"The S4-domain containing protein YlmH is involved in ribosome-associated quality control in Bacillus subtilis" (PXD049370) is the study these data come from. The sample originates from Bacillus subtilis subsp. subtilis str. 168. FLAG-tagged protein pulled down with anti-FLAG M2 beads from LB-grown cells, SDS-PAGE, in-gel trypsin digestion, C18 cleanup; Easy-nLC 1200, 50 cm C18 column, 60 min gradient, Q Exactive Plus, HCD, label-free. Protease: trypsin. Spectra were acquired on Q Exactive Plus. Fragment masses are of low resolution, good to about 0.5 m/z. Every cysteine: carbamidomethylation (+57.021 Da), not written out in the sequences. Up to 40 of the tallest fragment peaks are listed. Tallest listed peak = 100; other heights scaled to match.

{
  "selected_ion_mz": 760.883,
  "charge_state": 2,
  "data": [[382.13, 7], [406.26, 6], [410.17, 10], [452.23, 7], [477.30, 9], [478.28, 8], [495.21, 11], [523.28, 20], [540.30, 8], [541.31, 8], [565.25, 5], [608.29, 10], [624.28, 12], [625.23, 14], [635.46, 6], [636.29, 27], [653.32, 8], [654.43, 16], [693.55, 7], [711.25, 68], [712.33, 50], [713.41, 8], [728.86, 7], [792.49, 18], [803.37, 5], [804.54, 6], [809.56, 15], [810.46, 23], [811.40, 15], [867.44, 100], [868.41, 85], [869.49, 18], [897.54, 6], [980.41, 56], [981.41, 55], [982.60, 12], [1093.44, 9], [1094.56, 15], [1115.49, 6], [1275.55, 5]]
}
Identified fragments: no assignments
Best match: no confident match